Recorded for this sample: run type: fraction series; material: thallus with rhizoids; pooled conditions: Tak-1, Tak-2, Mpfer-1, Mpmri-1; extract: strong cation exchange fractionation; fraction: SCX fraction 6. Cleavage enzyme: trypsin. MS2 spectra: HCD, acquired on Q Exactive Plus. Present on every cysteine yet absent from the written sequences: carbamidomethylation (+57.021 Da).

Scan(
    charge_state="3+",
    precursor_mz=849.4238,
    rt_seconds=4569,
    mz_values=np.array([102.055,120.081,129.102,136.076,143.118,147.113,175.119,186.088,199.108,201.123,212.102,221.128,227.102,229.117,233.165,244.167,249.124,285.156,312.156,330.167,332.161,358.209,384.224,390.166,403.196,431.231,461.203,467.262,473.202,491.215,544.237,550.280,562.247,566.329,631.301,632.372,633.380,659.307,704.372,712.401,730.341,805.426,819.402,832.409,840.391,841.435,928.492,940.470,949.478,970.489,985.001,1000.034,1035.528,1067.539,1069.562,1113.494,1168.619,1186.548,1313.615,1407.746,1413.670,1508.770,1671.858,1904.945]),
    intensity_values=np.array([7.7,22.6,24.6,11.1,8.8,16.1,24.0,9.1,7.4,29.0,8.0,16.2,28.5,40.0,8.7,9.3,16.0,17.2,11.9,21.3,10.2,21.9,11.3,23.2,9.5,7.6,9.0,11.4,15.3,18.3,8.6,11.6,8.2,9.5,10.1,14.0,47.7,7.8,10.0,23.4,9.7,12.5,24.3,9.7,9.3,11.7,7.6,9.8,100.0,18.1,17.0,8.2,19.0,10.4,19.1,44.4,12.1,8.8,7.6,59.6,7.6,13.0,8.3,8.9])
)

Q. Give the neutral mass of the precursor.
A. Using (m/z − 1.00728) × 3, the mass is 2545.250 Da.

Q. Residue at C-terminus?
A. It is lysine (K).

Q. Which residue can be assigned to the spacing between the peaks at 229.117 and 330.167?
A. The two peaks differ by 101.050; this matches threonine (T), residue mass 101.048.

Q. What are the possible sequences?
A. VETFTAPEYTPAAVVEEPEKPNK
Confidence in the match: firm, 99%

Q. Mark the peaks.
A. 147.11 is y1; 358.21 is y3; 712.40 is y6; 841.44 is y7; 970.49 is y8; 1069.56 is y9; 1168.62 is y10; 1407.75 is y13; 704.37 is y13(2+); 1671.86 is y15; 949.48 is y17(2+); 985.00 is y18(2+); 1035.53 is y19(2+); 229.12 is b2; 330.17 is b3; 129.10 is y1-H2O; 940.47 is y17-H2O(2+); 312.16 is b3-H2O; 631.30 is b6-H2O; 201.12 is a2; 199.11 is int. TP; 212.10 is int. PN; 221.13 is int. TF-CO; 227.10 is int. PE; 249.12 is int. TF; 390.17 is int. PEY; 461.20 is int. APEY; 491.22 is int. PEYT; 659.31 is int. PEYTPA; 102.06 is immonium E; 120.08 is immonium F; 136.08 is immonium Y

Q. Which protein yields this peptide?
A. Uncharacterized protein (AXG93_4085s1100, A0A176WHX6), residues 455 to 477 (other genes whose proteins hold it: 1).

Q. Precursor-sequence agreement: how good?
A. Calculation gives m/z 849.4269, hence an error of -3.6 ppm.

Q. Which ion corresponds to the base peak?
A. The identity of the m/z 949.478 peak is y17(2+): the last 17 residues (PEYTPAAVVEEPEKPNK), charge 2+.

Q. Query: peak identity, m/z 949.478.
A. For m/z 949.478, the assignment is y17(2+): the last 17 residues (PEYTPAAVVEEPEKPNK), charge 2+.